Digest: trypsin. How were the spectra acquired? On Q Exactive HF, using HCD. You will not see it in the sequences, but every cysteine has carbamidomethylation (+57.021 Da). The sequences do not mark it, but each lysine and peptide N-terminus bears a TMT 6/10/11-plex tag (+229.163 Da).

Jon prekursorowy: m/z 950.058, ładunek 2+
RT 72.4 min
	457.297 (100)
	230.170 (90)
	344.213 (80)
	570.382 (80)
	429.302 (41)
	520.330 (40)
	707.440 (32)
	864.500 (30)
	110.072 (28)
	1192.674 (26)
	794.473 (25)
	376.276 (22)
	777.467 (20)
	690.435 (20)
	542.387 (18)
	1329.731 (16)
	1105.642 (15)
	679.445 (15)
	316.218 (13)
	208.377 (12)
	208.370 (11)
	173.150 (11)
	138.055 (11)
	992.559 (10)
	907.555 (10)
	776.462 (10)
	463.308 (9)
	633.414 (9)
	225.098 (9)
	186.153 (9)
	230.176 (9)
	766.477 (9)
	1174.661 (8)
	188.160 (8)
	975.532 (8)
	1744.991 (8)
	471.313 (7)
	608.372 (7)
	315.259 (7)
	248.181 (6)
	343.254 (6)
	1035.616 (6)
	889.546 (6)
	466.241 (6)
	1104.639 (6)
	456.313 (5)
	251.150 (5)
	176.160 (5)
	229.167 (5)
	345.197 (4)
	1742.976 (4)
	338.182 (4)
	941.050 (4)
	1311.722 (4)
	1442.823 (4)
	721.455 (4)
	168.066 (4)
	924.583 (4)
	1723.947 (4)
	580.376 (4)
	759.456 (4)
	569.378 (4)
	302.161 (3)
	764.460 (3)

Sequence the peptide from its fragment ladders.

The 2+ precursor ion, m/z 950.058, has neutral mass 1898.101 Da.

The y ladder begins at 19.018 (water plus a proton) and is read from the C-terminus:
y1 376.276: +357.258 = K(+229.16)
y2 463.308: +87.032 = S
y3 520.330: +57.022 = G
y4 633.414: +113.084 = L/I
y5 690.435: +57.021 = G
y6 777.467: +87.032 = S
y7 864.500: +87.033 = S
y8 992.559: +128.059 = Q
y9 1105.642: +113.083 = L/I
y10 1192.674: +87.032 = S
y11 1329.731: +137.057 = H
y12 1442.823: +113.092 = L/I
Subtracting the last y ion from MH+: 456.29 = a gap that could be A + R, or L/I + N, or Q + V, after taking off the terminal +229.16

b ladder as read from the N-terminus, with a proton (1.007) as the base:
b1 344.213: +343.206 = N with the terminal +229.16
b2 457.297: +113.084 = L/I
b3 570.382: +113.085 = L/I
b4 707.440: +137.058 = H
b5 794.473: +87.033 = S
b6 907.555: +113.082 = L/I
b7 1035.616: +128.061 = Q

The peptide matched here is NLLHSLQSSGIGSK; its mass is calculated as 1898.099 Da. The mass differences alone cannot distinguish L from I.

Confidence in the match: 99%
Matched peaks:
immonium H	110.072
internal-HS	225.098
whole tag	230.170
internal-LH	251.150
a1	316.218
internal-LHS	338.182
b1	344.213
y1	376.276
a2	429.302
b2	457.297
y2	463.308
internal-HSLQ	466.241
y3	520.330
a3	542.387
b3	570.382
y4	633.414
a4	679.445
y5	690.435
b4	707.440
y6-H2O	759.456
a5	766.477
b5-H2O	776.462
y6	777.467
b5	794.473
y7	864.500
b6-H2O	889.546
b6	907.555
p-H2O 2+	941.050
y8-NH3	975.532
y8	992.559
b7	1035.616
b8-H2O	1104.639
y9	1105.642
y10-H2O	1174.661
y10	1192.674
y11-H2O	1311.722
y11	1329.731
y12	1442.823